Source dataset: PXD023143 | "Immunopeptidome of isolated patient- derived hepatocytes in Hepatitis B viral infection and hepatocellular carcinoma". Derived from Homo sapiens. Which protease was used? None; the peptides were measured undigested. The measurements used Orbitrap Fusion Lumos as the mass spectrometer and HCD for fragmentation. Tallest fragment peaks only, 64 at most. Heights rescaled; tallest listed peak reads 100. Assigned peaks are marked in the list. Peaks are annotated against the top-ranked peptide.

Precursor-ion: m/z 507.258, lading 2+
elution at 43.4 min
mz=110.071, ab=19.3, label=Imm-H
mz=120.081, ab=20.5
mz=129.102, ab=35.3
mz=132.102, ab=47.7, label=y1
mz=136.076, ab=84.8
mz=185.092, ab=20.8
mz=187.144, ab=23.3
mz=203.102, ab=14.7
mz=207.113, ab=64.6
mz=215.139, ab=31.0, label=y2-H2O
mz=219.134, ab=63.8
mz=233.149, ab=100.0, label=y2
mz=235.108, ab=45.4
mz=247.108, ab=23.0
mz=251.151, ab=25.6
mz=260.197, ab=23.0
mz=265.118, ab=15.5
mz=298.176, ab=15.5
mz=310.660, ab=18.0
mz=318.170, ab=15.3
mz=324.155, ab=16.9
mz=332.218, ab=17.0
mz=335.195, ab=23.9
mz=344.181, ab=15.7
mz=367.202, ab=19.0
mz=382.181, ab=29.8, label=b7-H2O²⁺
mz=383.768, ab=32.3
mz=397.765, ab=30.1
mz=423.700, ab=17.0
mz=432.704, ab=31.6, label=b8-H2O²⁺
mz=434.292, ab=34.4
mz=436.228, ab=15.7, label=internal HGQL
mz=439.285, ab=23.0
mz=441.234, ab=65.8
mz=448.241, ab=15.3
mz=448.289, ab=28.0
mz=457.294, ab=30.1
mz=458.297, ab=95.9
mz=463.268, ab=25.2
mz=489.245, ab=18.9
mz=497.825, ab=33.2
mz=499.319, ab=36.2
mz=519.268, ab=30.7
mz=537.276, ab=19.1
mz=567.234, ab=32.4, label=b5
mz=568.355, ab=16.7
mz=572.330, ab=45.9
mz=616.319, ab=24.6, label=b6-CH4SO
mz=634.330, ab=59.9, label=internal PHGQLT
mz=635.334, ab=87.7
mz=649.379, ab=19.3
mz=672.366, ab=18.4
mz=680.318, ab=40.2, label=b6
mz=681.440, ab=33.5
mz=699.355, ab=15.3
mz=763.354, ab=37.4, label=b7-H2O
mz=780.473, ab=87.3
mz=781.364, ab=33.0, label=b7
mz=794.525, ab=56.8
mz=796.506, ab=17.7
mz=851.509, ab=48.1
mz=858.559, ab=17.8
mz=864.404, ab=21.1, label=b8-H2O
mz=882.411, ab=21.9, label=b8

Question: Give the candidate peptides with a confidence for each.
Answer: M(ox)PHGQLTTI [98%]
Another precursor seems to contribute: VPRSKILTV (2+, m/z 506.83): y2 219.134, y3 332.218, b5 568.355, b6 681.440, b7 794.525